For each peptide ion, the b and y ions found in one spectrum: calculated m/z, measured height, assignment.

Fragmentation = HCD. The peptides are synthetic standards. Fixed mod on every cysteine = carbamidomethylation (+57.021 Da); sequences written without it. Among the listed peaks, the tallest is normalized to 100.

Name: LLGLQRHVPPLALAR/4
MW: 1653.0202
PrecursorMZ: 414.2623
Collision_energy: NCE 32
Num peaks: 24
175.119 30 y1
180.124 4 y3++
215.642 1 y4++
227.175 10 b2
246.156 38 y2
284.197 2 b3
306.527 5 b8+++
320.711 12 y6++
338.878 9 b9+++
359.240 56 y3
369.237 35 y7++
409.753 37 b7++
430.277 100 y4
459.288 72 b8++
507.814 33 b9++
543.361 23 y5
556.340 8 b10++
612.882 8 b11++
640.414 32 y6
648.401 3 b12++
681.441 3 b6
737.467 21 y7
818.500 20 b7
917.568 26 b8

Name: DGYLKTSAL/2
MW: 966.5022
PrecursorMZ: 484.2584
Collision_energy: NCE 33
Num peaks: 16
132.102 100 y1
173.056 22 b2
203.139 29 y2
290.171 2 y3
336.119 43 b3
391.219 8 y4
418.711 2 b8++
449.203 13 b4
519.314 65 y5
577.298 6 b5
632.398 57 y6
678.346 10 b6
765.378 15 b7
795.461 8 y7
836.415 15 b8
852.483 6 y8

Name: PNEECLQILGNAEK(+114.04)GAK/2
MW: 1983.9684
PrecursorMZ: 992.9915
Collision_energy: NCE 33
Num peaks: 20
147.113 9 y1
212.103 36 b2
275.171 21 y3
341.146 51 b3
470.188 43 b4
517.309 37 y4
630.219 27 b5
646.352 17 y5
717.389 29 y6
743.303 20 b6
831.432 20 y7
871.361 40 b7
888.453 94 y8
984.445 25 b8
1001.537 100 y9
1097.530 8 b9
1114.621 65 y10
1242.680 30 y11
1355.764 22 y12
1515.795 19 y13

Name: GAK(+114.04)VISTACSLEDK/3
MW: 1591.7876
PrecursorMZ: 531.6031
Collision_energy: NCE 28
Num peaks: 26
129.066 8 b2
147.113 9 y1
235.640 2 b4++
262.140 18 y2
292.182 4 b5++
335.698 2 b6++
371.204 23 b3
376.168 20 y6++
386.222 1 b7++
391.182 15 y3
411.687 7 y7++
462.211 6 y8++
470.272 39 b4
504.266 16 y4
505.727 2 y9++
583.356 27 b5
591.298 59 y5
670.388 11 b6
732.872 10 y12++
751.329 100 y6
771.436 11 b7
822.366 51 y7
842.473 8 b8
923.414 17 y8
1010.446 26 y9
1123.530 6 y10

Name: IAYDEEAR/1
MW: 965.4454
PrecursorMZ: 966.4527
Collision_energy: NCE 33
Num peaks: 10
175.119 53 y1
185.128 7 b2
246.156 67 y2
375.199 20 y3
463.219 7 b4
504.241 100 y4
592.261 5 b5
619.268 12 y5
721.304 6 b6
853.369 7 y7

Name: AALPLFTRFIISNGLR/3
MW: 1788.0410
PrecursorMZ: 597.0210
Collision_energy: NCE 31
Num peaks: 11
143.081 4 b2
175.119 4 y1
256.166 4 b3
546.299 5 y5
588.846 4 y10++
659.383 6 y6
662.380 32 y11++
718.922 21 y12++
767.449 100 y13++
823.991 5 y14++
919.536 1 y8

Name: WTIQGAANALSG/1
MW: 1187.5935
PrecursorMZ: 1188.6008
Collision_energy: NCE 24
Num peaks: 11
529.277 11 b4
586.298 9 b5
657.336 22 b6
660.331 30 y8
728.373 30 b7
788.390 37 y9
842.416 31 b8
901.474 19 y10
913.453 100 b9
1026.537 100 b10
1113.569 41 b11

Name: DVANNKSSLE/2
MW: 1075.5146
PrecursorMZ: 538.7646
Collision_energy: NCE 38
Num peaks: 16
148.060 84 y1
215.103 100 b2
261.145 20 y2
286.140 13 b3
339.177 2 y6++
348.177 2 y3
400.183 6 b4
435.209 2 y4
514.226 9 b5
563.304 21 y5
642.321 2 b6
677.346 16 y6
729.353 6 b7
791.389 14 y7
816.385 9 b8
862.427 24 y8

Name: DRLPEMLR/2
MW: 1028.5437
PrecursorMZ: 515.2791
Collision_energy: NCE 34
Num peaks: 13
175.119 100 y1
288.203 11 y2
323.173 8 y5++
379.715 2 y6++
385.219 9 b3
419.243 11 y3
457.766 72 y7++
548.286 3 y4
611.315 16 b5
645.339 32 y5
742.355 12 b6
758.423 16 y6
855.439 8 b7

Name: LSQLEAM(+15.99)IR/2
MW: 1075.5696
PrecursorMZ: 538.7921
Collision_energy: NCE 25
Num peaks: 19
175.119 9 y1
201.123 21 b2
288.203 10 y2
318.163 4 y5++
329.182 40 b3
374.705 2 y6++
435.238 16 y3
438.734 55 y7++
442.266 18 b4
482.250 31 y8++
506.276 56 y4
571.309 12 b5
635.318 100 y5
642.346 2 b6
748.402 90 y6
789.381 2 b7
876.461 26 y7
902.465 1 b8
963.493 18 y8

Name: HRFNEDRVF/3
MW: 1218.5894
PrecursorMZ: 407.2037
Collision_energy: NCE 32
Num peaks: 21
147.587 39 b2++
166.086 46 y1
221.121 8 b3++
265.155 7 y2
278.143 28 b4++
294.167 28 b2
333.166 1 y5++
342.664 15 b5++
400.178 26 b6++
421.256 37 y3
441.236 7 b3
478.228 24 b7++
527.763 3 b8++
536.283 52 y4
541.773 100 y8++
555.279 17 b4
665.325 31 y5
684.321 4 b5
779.368 19 y6
799.348 9 b6
926.437 16 y7

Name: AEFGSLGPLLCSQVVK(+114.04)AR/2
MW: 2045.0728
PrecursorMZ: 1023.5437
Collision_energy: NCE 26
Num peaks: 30
175.119 11 y1
201.087 5 b2
246.156 14 y2
348.155 3 b3
405.177 4 b4
488.294 26 y3
492.209 9 b5
587.362 16 y4
605.293 14 b6
662.314 14 b7
686.431 10 y5
692.890 28 y11++
721.401 41 y12++
777.943 32 y13++
814.489 7 y6
821.459 14 y14++
849.970 21 y15++
872.451 11 b9
901.521 24 y7
923.504 47 y16++
985.535 13 b10
1061.552 70 y8
1145.566 4 b11
1174.636 36 y9
1287.720 5 y10
1384.773 80 y11
1441.794 100 y12
1459.725 5 b14
1554.878 12 y13
1558.793 4 b15

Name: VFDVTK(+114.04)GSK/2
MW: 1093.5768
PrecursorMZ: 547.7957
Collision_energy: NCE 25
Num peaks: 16
147.113 5 y1
234.145 2 y2
247.144 22 b2
291.166 6 y3
362.171 19 b3
424.727 3 y7++
461.239 3 b4
498.261 23 y8++
533.304 6 y4
562.287 2 b5
634.352 28 y5
733.420 19 y6
804.425 2 b6
848.447 100 y7
948.479 3 b8
995.516 21 y8